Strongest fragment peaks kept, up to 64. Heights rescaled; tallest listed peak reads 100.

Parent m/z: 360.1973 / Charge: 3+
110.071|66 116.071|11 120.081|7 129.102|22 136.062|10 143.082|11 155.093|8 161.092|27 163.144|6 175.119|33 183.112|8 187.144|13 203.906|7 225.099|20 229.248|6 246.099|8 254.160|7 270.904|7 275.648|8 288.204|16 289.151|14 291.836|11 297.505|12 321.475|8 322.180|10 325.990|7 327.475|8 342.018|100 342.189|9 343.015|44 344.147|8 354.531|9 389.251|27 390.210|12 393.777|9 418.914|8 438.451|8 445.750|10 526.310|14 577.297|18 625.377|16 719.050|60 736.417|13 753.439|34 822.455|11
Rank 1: TSHQVHTLR
Posterior probability: 99%
Alternative assignments: -
PTMs: none; Chemical formula: C45H75N17O14; Calculated mass: 1077.5679 Da; Precursor error: +2.0 ppm; Explained intensity: 34%; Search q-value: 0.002; Protein match: Formin-like protein 3 (FMNL3, Q8IVF7); Protein positions: 447-455; Observed mass: 1077.570 Da; Stretches of unproven order: T1-S2
Matched peaks: 175.119 -> y1, 288.204 -> y2, 389.251 -> y3, 526.310 -> y4, 625.377 -> y5, 753.439 -> y6, 445.750 -> y7(2+), 297.505 -> y7(3+), 736.417 -> y6-NH3, 161.092 -> a2, 110.071 -> Imm-H

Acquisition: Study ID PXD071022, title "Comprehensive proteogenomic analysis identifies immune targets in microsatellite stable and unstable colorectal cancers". The sample was obtained from Homo sapiens. The sample: material: primary tumor tissue (colon); clinical group: colorectal adenocarcinoma; extract: HLA class I peptides (W6/32 immunoprecipitation). Which protease was used? None; the peptides were measured undigested. The mass spectrometer was Orbitrap Ascend.